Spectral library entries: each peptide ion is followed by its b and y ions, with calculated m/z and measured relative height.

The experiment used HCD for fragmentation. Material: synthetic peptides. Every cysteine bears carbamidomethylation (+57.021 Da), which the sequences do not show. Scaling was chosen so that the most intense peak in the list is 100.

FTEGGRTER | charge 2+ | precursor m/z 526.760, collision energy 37
(175.119,100) <y1>
(249.123,18) <b2>
(338.180,73) <y6^2+>
(405.209,18) <y3>
(453.225,35) <y8^2+>
(648.310,12) <b6>
(675.353,7) <y6>
(749.358,8) <b7>
(804.396,12) <y7>
(878.400,40) <b8>

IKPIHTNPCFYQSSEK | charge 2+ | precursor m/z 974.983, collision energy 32
(147.113,10) <y1>
(242.186,7) <b2>
(276.155,7) <y2>
(339.239,11) <b3>
(363.187,11) <y3>
(450.219,28) <y4>
(578.278,13) <y5>
(589.382,13) <b5>
(690.430,5) <b6>
(741.341,20) <y6>
(749.325,43) <y12^2+>
(804.473,8) <b7>
(854.393,100) <y14^2+>
(888.410,5) <y7>
(918.441,10) <y15^2+>
(1145.493,62) <y9>
(1208.625,5) <b10>
(1259.536,29) <y10>
(1360.584,33) <y11>
(1497.643,24) <y12>
(1610.727,6) <y13>
(1707.780,11) <y14>

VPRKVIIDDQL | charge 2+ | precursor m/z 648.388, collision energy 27
(132.102,8) <y1>
(260.160,19) <y2>
(461.298,21) <b8^2+>
(490.214,9) <y4>
(518.811,67) <b9^2+>
(580.393,14) <b5>
(582.840,100) <b10^2+>
(598.854,16) <y10^2+>
(603.298,10) <y5>
(693.477,26) <b6>
(806.561,41) <b7>
(921.588,32) <b8>
(1036.615,40) <b9>

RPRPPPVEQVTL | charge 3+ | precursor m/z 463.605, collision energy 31
(132.102,19) <y1>
(233.150,21) <y2>
(254.161,2) <b2>
(351.214,1) <b6^2+>
(400.748,12) <b7^2+>
(410.262,2) <b3>
(465.269,51) <b8^2+>
(529.299,100) <b9^2+>
(578.833,23) <b10^2+>
(629.357,9) <b11^2+>
(929.532,4) <b8>

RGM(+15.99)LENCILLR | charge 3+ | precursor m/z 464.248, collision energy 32
(175.119,30) <y1>
(181.086,9) <b3^2+>
(201.147,2) <y3^2+>
(214.130,4) <b2>
(237.628,1) <b4^2+>
(257.689,1) <y4^2+>
(288.203,24) <y2>
(302.150,5) <b5^2+>
(337.705,2) <y5^2+>
(359.171,6) <b6^2+>
(361.165,31) <b3>
(394.726,1) <y6^2+>
(401.287,100) <y3>
(439.186,8) <b7^2+>
(459.247,1) <y7^2+>
(474.249,39) <b4>
(514.371,37) <y4>
(603.292,19) <b5>
(674.402,16) <y5>
(717.335,11) <b6>
(788.445,17) <y6>
(877.365,6) <b7>
(917.487,1) <y7>
(990.450,1) <b8>

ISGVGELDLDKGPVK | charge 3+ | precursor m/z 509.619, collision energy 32
(147.113,34) <y1>
(201.123,40) <b2>
(246.181,3) <y2>
(258.145,8) <b3>
(343.234,4) <y3>
(357.213,6) <b4>
(378.734,5) <y7^2+>
(400.255,24) <y4>
(492.790,11) <y9^2+>
(528.350,26) <y5>
(543.277,4) <b6>
(557.311,7) <y10^2+>
(585.822,79) <y11^2+>
(635.356,17) <y12^2+>
(643.377,16) <y6>
(663.867,55) <y13^2+>
(707.383,100) <y14^2+>
(756.461,20) <y7>
(771.388,5) <b8>
(871.488,41) <y8>
(984.572,31) <y9>
(1113.615,8) <y10>
(1170.636,26) <y11>

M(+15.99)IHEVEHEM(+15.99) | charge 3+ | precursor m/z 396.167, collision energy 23
(166.053,77) <y1>
(199.596,5) <b3^2+>
(261.127,4) <b2>
(264.118,10) <b4^2+>
(295.096,19) <y2>
(313.652,3) <b5^2+>
(330.637,9) <y5^2+>
(395.158,7) <y6^2+>
(398.186,16) <b3>
(432.155,24) <y3>
(446.703,21) <b7^2+>
(463.687,71) <y7^2+>
(511.224,29) <b8^2+>
(520.229,94) <y8^2+>
(527.228,8) <b4>
(561.197,100) <y4>
(626.297,4) <b5>
(660.266,24) <y5>
(755.339,12) <b6>
(789.308,21) <y6>

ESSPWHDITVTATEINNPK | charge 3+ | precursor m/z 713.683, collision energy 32
(147.113,12) <y1>
(217.082,5) <b2>
(244.166,19) <y2>
(358.208,8) <y3>
(472.251,16) <y4>
(585.336,25) <y5>
(627.293,4) <b11^2+>
(714.378,100) <y6>
(724.305,3) <b6>
(815.426,39) <y7>
(886.463,23) <y8>
(987.511,23) <y9>
(1053.464,14) <b9>
(1086.579,7) <y10>
(1152.532,6) <b10>

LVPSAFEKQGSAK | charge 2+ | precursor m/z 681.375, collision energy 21
(147.113,1) <y1>
(213.160,4) <b2>
(362.203,1) <y4>
(468.282,1) <b5>
(490.262,1) <y5>
(575.299,100) <y11^2+>
(618.357,1) <y6>
(624.833,2) <y12^2+>
(744.393,1) <b7>
(747.400,1) <y7>
(894.468,1) <y8>
(1052.537,1) <y10>
(1149.590,8) <y11>

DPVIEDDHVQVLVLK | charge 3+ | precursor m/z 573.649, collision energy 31
(147.113,33) <y1>
(213.087,30) <b2>
(260.197,33) <y2>
(312.155,37) <b3>
(425.239,10) <b4>
(468.305,9) <y8^2+>
(525.819,14) <y9^2+>
(583.332,22) <y10^2+>
(647.854,54) <y11^2+>
(699.476,8) <y6>
(704.396,100) <y12^2+>
(753.930,36) <y13^2+>
(798.545,9) <y7>
(1165.658,7) <y10>